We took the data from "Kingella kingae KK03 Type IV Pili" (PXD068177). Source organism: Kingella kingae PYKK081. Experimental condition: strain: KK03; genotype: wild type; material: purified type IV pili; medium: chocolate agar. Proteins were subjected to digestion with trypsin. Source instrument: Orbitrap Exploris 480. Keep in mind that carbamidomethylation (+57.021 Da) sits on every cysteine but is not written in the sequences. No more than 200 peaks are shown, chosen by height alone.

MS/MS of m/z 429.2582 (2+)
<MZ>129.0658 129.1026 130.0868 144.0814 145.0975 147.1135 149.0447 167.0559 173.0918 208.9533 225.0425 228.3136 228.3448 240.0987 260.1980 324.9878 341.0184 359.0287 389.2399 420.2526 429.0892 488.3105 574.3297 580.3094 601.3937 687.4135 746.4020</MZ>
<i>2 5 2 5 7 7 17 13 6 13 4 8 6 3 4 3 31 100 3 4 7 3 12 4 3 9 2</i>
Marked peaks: y1 at 147.1135, y2 at 260.1980, y3 at 389.2399, y4 at 488.3105, y5 at 601.3937, y1-H2O at 129.1026, y1-NH3 at 130.0868, b2-NH3 at 240.0987, b5-H2O at 580.3094, precursor-H2O++ at 420.2526
Leading candidate: QQIVELK
Estimated confidence: fairly high, 90%
Modified residues: none; Molecular formula: C38H68N10O12; Calculated mass: 856.5018 Da; Precursor error: +0.0 ppm; Backbone bonds with an ion: 5 of 6; From protein: RNA-binding protein HI_1333 (NCTC10529_00990, A0AAX2J324); Residues: 10-16